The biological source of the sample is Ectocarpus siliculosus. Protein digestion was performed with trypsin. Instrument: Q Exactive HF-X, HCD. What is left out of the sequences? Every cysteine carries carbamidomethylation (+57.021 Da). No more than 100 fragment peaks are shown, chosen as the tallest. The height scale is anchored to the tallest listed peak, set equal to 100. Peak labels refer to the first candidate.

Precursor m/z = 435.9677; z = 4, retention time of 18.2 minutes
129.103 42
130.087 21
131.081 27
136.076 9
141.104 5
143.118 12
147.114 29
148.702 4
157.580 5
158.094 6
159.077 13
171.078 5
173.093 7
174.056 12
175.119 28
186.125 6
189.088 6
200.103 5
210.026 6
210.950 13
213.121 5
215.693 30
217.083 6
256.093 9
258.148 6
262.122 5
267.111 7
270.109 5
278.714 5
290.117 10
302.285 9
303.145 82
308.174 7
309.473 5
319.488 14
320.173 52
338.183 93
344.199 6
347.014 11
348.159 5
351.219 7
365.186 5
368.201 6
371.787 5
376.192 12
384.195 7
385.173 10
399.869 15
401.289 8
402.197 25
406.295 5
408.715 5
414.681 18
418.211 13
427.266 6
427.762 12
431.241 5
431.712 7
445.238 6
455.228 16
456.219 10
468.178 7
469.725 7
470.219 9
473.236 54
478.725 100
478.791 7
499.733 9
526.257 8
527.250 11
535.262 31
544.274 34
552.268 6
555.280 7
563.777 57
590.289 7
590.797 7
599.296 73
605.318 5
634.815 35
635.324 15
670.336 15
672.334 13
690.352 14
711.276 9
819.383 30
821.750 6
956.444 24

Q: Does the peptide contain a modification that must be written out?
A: None to report.

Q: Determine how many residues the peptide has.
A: 16 amino acid residues.

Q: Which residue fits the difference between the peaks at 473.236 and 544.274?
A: Gap: 71.038 | Match: alanine (A) | Residue mass: 71.037

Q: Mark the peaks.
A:
129.10,y1-H2O
130.09,y1-NH3
147.11,y1
186.13,b2
189.09,int SE-CO
200.10,int AAG
217.08,int SE
258.15,y2-H2O
267.11,int HE
308.17,int GIH
319.49,y7^3
376.19,y9^3
384.20,b4-H2O
385.17,b4-NH3
399.87,y10^3
402.20,b4
431.71,precursor-NH3^4
445.24,a5
455.23,b5-H2O
469.73,y7-H2O^2
470.22,y7-NH3^2
473.24,b5
478.73,y7^2
526.26,b11^2
527.25,b6-NH3
535.26,y8^2
544.27,b6
563.78,y9^2
590.29,y10-H2O^2
599.30,y10^2
634.82,y11^2
670.34,y12^2
672.33,b8
690.35,y5
819.38,y6
956.44,y7

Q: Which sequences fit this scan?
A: KGSEAAAGIHEEREEK, probability 99%

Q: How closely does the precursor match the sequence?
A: From the calculated m/z, 435.9682, an error of -1.2 ppm follows.